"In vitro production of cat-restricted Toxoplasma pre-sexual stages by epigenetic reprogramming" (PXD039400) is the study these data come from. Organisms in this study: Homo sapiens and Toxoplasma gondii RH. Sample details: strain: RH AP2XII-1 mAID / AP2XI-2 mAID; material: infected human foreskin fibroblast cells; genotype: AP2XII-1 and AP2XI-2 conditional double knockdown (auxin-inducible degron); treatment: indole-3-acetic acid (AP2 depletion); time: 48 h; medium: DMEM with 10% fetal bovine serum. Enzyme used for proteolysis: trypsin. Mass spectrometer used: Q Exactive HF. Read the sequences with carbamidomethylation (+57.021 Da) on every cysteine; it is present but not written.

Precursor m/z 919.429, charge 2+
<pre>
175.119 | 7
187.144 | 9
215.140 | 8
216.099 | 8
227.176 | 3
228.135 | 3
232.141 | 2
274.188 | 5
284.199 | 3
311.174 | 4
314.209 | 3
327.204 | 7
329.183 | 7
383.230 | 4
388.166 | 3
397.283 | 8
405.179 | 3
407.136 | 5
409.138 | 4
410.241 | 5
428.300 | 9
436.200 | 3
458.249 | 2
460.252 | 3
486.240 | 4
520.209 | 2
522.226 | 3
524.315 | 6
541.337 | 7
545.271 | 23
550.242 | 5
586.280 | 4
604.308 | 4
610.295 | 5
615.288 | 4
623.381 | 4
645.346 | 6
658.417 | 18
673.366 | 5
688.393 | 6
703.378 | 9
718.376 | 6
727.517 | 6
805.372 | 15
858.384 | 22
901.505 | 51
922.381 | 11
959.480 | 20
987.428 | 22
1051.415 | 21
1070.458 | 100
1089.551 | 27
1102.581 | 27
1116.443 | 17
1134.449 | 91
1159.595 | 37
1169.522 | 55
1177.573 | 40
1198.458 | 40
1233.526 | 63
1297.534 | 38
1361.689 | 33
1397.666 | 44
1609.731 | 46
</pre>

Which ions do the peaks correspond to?
y1 (175.119), y3 (436.200), y4 (550.242), y7 (922.381), y8 (1051.415), y9 (1198.458), y10 (1297.534), b2 (215.140), b3 (314.209), b5 (541.337), y4-CH4SO (486.240), y5-CH4SO (615.288), y9-CH4SO (1134.449), y10-CH4SO (1233.526), b4-H2O (410.241), b5-NH3 (524.315), b6-NH3 (623.381), a2 (187.144)

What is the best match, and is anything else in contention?
TLVNLVM(+15.99)ENEENNM(+15.99)R, very strong

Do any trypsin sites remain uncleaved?
No, none.